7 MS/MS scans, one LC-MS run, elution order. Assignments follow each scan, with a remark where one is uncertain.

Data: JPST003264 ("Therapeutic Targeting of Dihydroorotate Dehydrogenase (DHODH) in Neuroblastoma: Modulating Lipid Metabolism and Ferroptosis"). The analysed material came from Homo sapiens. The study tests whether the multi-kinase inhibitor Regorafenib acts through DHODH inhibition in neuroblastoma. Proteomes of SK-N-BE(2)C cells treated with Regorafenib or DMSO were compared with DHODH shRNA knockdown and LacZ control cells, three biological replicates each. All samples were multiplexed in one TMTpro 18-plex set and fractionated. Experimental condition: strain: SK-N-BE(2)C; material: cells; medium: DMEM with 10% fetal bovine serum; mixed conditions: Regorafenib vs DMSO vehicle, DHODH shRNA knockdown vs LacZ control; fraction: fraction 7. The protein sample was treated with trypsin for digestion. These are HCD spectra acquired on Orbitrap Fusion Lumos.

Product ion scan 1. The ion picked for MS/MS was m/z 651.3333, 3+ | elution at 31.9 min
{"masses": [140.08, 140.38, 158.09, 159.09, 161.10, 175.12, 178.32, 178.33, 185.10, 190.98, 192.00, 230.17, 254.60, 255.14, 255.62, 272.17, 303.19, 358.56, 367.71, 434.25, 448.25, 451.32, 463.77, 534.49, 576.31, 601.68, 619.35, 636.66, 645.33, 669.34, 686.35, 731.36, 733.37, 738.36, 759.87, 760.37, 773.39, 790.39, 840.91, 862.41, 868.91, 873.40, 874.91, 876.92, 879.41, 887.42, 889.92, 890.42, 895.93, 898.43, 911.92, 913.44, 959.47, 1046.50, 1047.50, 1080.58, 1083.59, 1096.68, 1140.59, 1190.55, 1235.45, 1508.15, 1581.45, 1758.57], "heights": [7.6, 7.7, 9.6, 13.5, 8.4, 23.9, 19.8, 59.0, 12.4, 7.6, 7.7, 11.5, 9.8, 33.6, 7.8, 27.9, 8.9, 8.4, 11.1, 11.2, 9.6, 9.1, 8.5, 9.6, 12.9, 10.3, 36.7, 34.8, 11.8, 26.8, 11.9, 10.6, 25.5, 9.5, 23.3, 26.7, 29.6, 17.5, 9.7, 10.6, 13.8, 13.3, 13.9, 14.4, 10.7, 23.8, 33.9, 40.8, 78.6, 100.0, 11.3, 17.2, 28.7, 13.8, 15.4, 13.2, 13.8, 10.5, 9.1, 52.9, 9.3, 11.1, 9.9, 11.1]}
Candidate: [TMTpro]-EGTR[Methyl]GSSWSAQNTPR
Posterior probability: 0.85
Also possible: none
PTMs: a TMTpro tag on the N-terminus and methylation on R4 | Error: -2.6 ppm | Source protein: Protein virilizer homolog (VIRMA, Q69YN4) | Measured neutral mass: 1950.978 Da
Fragment annotation: [(158.09, "y1-NH3"), (159.09, "immonium W"), (175.12, "y1"), (255.14, "y2-NH3"), (272.17, "y2"), (434.25, "b1"), (645.33, "p-H2O 3+"), (669.34, "b10 2+"), (686.35, "y6"), (731.36, "y13 2+"), (733.37, "b11 2+"), (759.87, "y14 2+"), (760.37, "y14 2+ isotope"), (773.39, "y7"), (790.39, "b12 2+"), (840.91, "b13 2+"), (959.47, "y8"), (1046.50, "y9"), (1047.50, "y9 isotope"), (1190.55, "y11")]

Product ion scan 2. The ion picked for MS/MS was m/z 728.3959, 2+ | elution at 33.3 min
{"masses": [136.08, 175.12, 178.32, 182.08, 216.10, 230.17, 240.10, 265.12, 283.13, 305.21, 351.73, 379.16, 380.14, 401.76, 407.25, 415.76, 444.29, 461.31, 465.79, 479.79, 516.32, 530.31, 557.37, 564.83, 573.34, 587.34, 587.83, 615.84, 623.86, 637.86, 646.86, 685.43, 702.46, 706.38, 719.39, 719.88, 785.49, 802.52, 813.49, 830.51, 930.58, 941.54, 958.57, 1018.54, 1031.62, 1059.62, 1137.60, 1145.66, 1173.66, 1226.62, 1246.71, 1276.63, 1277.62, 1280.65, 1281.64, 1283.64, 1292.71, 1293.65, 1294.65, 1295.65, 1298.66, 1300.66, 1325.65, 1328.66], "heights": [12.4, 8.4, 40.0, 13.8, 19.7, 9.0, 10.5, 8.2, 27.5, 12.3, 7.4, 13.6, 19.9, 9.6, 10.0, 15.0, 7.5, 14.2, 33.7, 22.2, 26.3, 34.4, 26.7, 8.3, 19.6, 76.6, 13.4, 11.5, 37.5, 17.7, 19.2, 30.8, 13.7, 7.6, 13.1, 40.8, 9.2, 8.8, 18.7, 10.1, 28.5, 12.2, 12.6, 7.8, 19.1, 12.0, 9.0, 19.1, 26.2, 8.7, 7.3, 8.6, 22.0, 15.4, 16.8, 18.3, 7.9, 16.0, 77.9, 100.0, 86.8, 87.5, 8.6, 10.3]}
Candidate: [TMTpro]-RIQQQTNTY
Posterior probability: 0.99
Also possible: none
PTMs: a TMTpro tag on the N-terminus | Error: -2.0 ppm | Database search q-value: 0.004 | Source protein: RNA-binding protein MEX3A (MEX3A, A1L020) | Measured neutral mass: 1454.777 Da | Termini: one end was not made by the enzyme
Fragment annotation: [(136.08, "immonium Y"), (182.08, "y1"), (265.12, "y2-H2O"), (283.13, "y2"), (305.21, "tag ion"), (379.16, "y3-H2O"), (380.14, "y3-NH3"), (407.25, "b4-NH3 2+"), (415.76, "b4 2+"), (461.31, "b1"), (479.79, "b5 2+"), (530.31, "b6 2+"), (557.37, "b2-NH3"), (587.34, "b7 2+"), (637.86, "b8 2+"), (685.43, "b3-NH3"), (702.46, "b3"), (719.39, "p-H2O 2+"), (719.88, "p-NH3 2+"), (802.52, "a4"), (813.49, "b4-NH3"), (830.51, "b4"), (930.58, "a5"), (941.54, "b5-NH3"), (958.57, "b5"), (1031.62, "a6"), (1059.62, "b6"), (1145.66, "a7"), (1173.66, "b7")]

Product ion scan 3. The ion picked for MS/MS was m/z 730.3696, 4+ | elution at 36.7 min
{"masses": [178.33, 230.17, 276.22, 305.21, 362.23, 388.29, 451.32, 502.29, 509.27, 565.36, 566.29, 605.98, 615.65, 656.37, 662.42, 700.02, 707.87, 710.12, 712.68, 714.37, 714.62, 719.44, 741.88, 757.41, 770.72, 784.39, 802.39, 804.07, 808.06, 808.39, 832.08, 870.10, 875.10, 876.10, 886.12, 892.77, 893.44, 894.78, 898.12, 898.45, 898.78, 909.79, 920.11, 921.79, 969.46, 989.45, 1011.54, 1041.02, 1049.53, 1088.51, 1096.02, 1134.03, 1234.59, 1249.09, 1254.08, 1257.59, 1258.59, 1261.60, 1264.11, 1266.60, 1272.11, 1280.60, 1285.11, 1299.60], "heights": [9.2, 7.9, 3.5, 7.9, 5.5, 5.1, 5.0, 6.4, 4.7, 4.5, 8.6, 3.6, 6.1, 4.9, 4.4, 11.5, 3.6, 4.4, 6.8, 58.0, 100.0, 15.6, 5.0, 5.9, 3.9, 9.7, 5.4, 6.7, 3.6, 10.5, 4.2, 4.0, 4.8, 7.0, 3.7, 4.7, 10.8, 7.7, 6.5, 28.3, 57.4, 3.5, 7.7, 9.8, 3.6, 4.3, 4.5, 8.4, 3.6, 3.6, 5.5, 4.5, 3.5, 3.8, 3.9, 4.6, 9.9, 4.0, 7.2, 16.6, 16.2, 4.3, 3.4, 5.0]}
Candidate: [TMTpro]-GM[Oxidation]GPGTPAGYGR[Methyl]GREEYEGPNK[TMTpro]
Posterior probability: 0.60
Also possible: [TMTpro]-GM[Oxidation]GPGTPAGYGRGR[Methyl]EEYEGPNK[TMTpro] - 0.20
Measured neutral mass: 2917.449 Da
Fragment annotation (top candidate): [(305.21, "tag ion"), (362.23, "b1"), (451.32, "y1"), (502.29, "b3-CH4SO"), (509.27, "b2"), (565.36, "y2"), (566.29, "b3"), (656.37, "b5-CH4SO"), (662.42, "y3"), (700.02, "y16 3+"), (714.37, "p-CH4SO 4+"), (714.62, "p-CH4SO 4+ isotope"), (719.44, "y4"), (741.88, "y10 2+"), (757.41, "b6-CH4SO"), (804.07, "y20 3+"), (1011.54, "y6"), (1041.02, "y16-NH3 2+"), (1049.53, "y16 2+"), (1234.59, "b21 2+"), (1266.60, "b11")]

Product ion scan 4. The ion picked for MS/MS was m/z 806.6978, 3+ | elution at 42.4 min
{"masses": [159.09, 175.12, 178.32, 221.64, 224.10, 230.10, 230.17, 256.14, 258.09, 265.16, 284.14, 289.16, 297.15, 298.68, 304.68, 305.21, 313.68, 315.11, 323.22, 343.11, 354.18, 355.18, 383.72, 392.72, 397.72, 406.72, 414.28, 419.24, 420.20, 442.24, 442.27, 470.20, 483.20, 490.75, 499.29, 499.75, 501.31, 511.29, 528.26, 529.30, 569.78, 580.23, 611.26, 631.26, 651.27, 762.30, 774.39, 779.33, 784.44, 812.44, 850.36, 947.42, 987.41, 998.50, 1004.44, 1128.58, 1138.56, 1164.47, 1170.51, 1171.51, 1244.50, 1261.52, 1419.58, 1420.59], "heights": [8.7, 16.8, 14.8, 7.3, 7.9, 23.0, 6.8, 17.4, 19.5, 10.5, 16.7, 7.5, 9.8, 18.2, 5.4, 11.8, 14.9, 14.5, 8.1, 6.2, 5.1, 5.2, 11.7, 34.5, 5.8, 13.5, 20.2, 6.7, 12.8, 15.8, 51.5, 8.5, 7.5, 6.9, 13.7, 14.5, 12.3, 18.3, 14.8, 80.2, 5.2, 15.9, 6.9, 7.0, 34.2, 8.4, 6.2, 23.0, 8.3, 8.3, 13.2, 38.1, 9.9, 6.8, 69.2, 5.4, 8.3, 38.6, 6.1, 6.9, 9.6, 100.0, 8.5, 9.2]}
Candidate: [TMTpro]-HSPWADGTPC[Carbamidomethyl]GPAQAC[Carbamidomethyl]MGGR picked at isotope +1
Posterior probability: 0.99
Also possible: none
PTMs: a TMTpro tag on the N-terminus, carbamidomethylation on C10 and carbamidomethylation on C16 | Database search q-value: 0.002 | Source protein: A disintegrin and metalloproteinase with thrombospondin motifs 4 (ADAMTS4, O75173) | Measured neutral mass: 2417.072 Da (M+1 peak)
Fragment annotation: [(159.09, "immonium W"), (175.12, "y1"), (221.64, "b1 2+"), (230.10, "PC[Carbamidomethyl]-CO internal"), (256.14, "PW-CO internal"), (258.09, "PC[Carbamidomethyl] internal"), (265.16, "b2 2+"), (284.14, "PW internal"), (289.16, "y3"), (297.15, "PAQ internal"), (304.68, "b3-H2O 2+"), (305.21, "tag ion"), (313.68, "b3 2+"), (315.11, "PC[Carbamidomethyl]G internal"), (354.18, "GPAQ internal"), (355.18, "PWA internal"), (397.72, "b4-H2O 2+"), (406.72, "b4 2+"), (414.28, "a1"), (420.20, "y4"), (442.24, "b5 2+"), (442.27, "b1"), (470.20, "PWAD internal"), (483.20, "PC[Carbamidomethyl]GPA internal"), (490.75, "b6-H2O 2+"), (499.75, "b6 2+"), (501.31, "a2"), (511.29, "b2-H2O"), (528.26, "b7 2+"), (529.30, "b2"), (569.78, "b8-H2O 2+"), (580.23, "y5"), (611.26, "PC[Carbamidomethyl]GPAQ internal"), (631.26, "y12 2+"), (651.27, "y6"), (762.30, "y7-NH3"), (779.33, "y7"), (784.44, "a4"), (812.44, "b4"), (850.36, "y8"), (947.42, "y9"), (987.41, "y10-NH3"), (998.50, "b6"), (1004.44, "y10"), (1138.56, "b8-H2O"), (1164.47, "y11"), (1244.50, "y12-NH3"), (1261.52, "y12"), (1419.58, "y14"), (1420.59, "y14 isotope")]

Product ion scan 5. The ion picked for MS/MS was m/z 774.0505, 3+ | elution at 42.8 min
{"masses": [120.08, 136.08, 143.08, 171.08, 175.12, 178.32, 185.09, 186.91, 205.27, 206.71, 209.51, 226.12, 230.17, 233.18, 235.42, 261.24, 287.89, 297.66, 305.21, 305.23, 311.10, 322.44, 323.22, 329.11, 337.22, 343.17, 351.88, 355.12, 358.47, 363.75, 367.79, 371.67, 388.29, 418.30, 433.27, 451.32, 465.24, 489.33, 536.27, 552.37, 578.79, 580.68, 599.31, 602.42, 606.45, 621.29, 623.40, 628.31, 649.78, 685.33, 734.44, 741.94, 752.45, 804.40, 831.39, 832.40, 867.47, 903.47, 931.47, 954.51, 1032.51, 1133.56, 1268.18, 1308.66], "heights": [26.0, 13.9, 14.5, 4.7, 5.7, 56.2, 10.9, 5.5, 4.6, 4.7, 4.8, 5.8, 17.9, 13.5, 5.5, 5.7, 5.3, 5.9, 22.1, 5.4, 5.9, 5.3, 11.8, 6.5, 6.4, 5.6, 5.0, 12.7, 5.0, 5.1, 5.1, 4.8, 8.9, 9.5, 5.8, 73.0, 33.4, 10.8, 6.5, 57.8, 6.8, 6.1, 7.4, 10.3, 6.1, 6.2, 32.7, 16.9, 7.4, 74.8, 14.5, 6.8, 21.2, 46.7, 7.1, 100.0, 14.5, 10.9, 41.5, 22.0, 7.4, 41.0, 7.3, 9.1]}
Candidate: [TMTpro]-C[Carbamidomethyl]YGFVTM[Oxidation]STAEEATK[TMTpro] picked at isotope +1
Posterior probability: 0.99
Also possible: none
PTMs: a TMTpro tag on the N-terminus, carbamidomethylation on C1, oxidation on M7 and a TMTpro tag on K15 | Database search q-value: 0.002 | Source protein: Scaffold attachment factor B1 (SAFB, Q15424) | Measured neutral mass: 2319.130 Da (M+1 peak)
Fragment annotation: [(120.08, "immonium F"), (136.08, "immonium Y"), (305.21, "tag ion"), (451.32, "y1"), (465.24, "b1"), (552.37, "y2"), (623.40, "y3"), (628.31, "b2"), (685.33, "b3"), (734.44, "y4-H2O"), (752.45, "y4"), (804.40, "a4"), (832.40, "b4"), (903.47, "a5"), (931.47, "b5"), (1032.51, "b6")]

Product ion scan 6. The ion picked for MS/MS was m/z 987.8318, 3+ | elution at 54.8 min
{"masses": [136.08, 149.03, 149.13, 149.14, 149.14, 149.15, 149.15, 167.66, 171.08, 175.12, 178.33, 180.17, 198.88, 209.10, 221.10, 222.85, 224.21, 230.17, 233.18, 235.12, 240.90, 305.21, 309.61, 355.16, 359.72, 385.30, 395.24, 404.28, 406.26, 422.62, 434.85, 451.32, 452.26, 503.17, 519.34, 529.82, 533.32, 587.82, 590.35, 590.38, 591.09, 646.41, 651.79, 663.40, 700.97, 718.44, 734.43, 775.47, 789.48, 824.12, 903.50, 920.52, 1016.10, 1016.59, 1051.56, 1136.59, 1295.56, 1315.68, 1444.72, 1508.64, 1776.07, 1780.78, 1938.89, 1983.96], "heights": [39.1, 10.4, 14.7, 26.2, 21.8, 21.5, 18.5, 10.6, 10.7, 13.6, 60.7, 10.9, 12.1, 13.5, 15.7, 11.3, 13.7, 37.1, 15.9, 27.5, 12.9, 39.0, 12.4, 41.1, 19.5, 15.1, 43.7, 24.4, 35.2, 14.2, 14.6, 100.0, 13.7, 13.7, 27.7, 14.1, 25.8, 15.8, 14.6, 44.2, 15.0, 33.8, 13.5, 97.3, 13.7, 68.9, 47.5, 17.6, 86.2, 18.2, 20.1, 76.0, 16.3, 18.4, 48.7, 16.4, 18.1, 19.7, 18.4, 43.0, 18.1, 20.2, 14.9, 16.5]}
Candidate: [TMTpro]-TLAQAMMYTQHPEQYEAPDK[TMTpro] picked at isotope +1
Posterior probability: 0.98
Also possible: none
PTMs: a TMTpro tag on the N-terminus and a TMTpro tag on K20 | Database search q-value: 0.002 | Source protein: Transportin-2 (TNPO2, O14787) | Measured neutral mass: 2960.474 Da (M+1 peak)
Fragment annotation: [(136.08, "immonium Y"), (235.12, "HP internal"), (305.21, "tag ion"), (355.16, "PEQ internal"), (406.26, "b1"), (451.32, "y1"), (519.34, "b2"), (590.38, "b3"), (663.40, "y3"), (718.44, "b4"), (734.43, "y4"), (789.48, "b5"), (920.52, "b6"), (1051.56, "b7"), (1136.59, "y7-H2O"), (1315.68, "b9")]

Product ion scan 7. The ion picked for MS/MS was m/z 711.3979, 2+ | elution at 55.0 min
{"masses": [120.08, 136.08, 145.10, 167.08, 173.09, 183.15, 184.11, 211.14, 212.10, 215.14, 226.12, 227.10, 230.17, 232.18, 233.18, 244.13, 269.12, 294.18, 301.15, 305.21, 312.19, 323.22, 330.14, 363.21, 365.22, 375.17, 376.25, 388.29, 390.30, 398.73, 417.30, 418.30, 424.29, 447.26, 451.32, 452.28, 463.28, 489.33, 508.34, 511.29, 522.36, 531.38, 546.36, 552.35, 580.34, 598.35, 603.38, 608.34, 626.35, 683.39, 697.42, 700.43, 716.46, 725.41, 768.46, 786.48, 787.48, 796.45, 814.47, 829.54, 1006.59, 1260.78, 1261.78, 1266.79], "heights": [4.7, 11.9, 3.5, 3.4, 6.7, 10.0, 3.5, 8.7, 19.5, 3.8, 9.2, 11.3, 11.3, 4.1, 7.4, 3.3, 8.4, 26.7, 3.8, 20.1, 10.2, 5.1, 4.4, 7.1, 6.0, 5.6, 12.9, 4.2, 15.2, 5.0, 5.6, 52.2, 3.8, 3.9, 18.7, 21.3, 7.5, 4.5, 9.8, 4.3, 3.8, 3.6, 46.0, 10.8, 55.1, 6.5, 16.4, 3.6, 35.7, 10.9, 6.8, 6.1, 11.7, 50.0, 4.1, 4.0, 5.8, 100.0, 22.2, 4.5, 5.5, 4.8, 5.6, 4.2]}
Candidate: [TMTpro]-ASYVAPLTAQP
Posterior probability: 0.99
Also possible: none
PTMs: a TMTpro tag on the N-terminus | Error: -5.2 ppm | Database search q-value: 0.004 | Source protein: RNA-binding protein 14 (RBM14, Q96PK6) | Measured neutral mass: 1420.781 Da | Termini: one end was not made by the enzyme
Fragment annotation: [(136.08, "immonium Y"), (226.12, "y2-H2O"), (227.10, "y2-NH3"), (244.13, "y2"), (294.18, "PLT-H2O internal"), (301.15, "TAQ internal"), (305.21, "tag ion"), (312.19, "PLT internal"), (376.25, "b1"), (463.28, "b2"), (511.29, "y5-H2O"), (598.35, "a3"), (608.34, "b3-H2O"), (626.35, "b3"), (697.42, "a4"), (725.41, "b4"), (768.46, "a5"), (796.45, "b5"), (1006.59, "b7")]